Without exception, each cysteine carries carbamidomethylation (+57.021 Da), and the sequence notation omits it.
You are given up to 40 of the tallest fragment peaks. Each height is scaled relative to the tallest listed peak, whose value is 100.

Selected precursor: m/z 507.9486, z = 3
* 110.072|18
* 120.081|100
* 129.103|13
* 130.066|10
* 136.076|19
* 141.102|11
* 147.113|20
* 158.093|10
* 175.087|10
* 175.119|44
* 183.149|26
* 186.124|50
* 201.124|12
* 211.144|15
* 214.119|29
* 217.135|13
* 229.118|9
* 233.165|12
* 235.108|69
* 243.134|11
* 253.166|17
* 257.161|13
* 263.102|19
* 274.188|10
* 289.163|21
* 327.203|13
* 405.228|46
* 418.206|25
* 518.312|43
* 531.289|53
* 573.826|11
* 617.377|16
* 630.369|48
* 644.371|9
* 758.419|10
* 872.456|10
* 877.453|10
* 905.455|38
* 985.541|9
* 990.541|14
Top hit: DFLRPFEVIMVR
Reliability: secure, 99%
Alternative assignments: nothing close
Mods: none | Precursor error: +4.3 ppm | Intensity explained: 55% | Cleavages seen: 8 of 11
Ion assignments: 120.081 is imm. F, 235.108 is a2, 630.369 is y10²⁺, 405.228 is y3, 175.119 is y1, 518.312 is y4, 905.455 is b7, 263.102 is b2, 617.377 is y5, 990.541 is y8, 257.161 is y2-NH3, 201.124 is int. EV-CO, 573.826 is y9²⁺, 158.093 is y1-NH3, 274.188 is y2, 877.453 is a7, 229.118 is int. EV

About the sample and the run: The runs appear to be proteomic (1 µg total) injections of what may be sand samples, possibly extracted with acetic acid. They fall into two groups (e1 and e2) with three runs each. The proteins had been digested by trypsin. Fragmentation mode: HCD.